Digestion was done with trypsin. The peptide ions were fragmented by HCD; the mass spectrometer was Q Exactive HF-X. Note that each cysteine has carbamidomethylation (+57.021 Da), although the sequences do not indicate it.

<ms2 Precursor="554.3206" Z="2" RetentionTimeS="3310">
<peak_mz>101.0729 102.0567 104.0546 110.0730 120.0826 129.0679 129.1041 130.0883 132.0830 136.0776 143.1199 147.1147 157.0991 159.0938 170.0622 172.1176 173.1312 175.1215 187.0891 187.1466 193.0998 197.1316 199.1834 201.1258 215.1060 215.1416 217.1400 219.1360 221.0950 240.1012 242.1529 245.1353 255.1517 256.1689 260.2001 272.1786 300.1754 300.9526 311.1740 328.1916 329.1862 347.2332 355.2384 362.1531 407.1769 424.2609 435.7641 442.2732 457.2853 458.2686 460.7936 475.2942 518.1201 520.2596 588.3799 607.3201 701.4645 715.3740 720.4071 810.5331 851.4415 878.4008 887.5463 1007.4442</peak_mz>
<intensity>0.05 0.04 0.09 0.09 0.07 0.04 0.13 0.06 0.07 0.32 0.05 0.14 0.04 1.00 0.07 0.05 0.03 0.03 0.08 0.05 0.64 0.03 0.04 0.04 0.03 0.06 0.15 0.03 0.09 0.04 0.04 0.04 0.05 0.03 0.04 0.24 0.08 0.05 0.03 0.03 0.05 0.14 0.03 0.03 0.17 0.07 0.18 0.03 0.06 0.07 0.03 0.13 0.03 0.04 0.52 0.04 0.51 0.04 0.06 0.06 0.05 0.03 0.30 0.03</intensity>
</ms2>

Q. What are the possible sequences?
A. GYWIIQSIK (prob. 0.99)

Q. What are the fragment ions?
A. 101.0729 = immonium Q, 129.1041 = y1-H2O, 130.0883 = y1-NH3, 136.0776 = immonium Y, 147.1147 = y1, 159.0938 = immonium W, 173.1312 = int SI-CO, 193.0998 = a2, 201.1258 = int SI, 221.0950 = b2, 242.1529 = int IQ, 260.2001 = y2, 272.1786 = int WI-CO, 300.1754 = int WI, 311.1740 = int IQS-H2O, 329.1862 = int IQS, 347.2332 = y3, 355.2384 = int IIQ, 407.1769 = b3, 435.7641 = y7-NH3 2+, 442.2732 = int IIQS, 457.2853 = y4-H2O, 458.2686 = y4-NH3, 475.2942 = y4, 520.2596 = b4, 588.3799 = y5, 701.4645 = y6, 887.5463 = y7
Likely co-fragmented peptide: GVVMILTDMK (2+), giving 157.0991 = b2, 256.1689 = b3, 607.3201 = y5, 720.4071 = y6, 851.4415 = y7